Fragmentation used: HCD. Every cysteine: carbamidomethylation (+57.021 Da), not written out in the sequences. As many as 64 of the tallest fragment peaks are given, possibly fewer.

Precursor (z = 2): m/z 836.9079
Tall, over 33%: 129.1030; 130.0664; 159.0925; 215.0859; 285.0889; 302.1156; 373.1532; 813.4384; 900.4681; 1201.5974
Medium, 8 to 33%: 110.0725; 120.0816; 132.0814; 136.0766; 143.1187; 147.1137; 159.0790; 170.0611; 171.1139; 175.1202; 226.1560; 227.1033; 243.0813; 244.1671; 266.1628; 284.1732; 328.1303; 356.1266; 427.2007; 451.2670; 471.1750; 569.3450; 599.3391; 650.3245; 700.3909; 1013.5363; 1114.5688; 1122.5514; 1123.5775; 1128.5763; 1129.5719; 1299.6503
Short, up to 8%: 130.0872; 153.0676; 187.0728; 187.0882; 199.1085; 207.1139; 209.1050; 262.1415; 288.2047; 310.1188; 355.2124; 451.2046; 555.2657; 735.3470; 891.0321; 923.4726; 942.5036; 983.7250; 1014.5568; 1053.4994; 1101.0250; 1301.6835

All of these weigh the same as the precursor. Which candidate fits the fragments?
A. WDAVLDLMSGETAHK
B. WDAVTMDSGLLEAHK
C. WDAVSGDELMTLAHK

Chosen: C (WDAVSGDELMTLAHK). A count of matched b and y ions gives 6 for A, 6 for B and 9 for C.

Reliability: 0.99
Interpreted peaks:
mz,ion
110.07,Imm-H
129.10,y1-H2O
130.09,y1-NH3
147.11,y1
159.09,Imm-W
266.16,y2-H2O
284.17,y2
302.12,b2
355.21,y3
373.15,b3
451.27,y4-NH3
569.35,y5
700.39,y6
1114.57,y10
1201.60,y11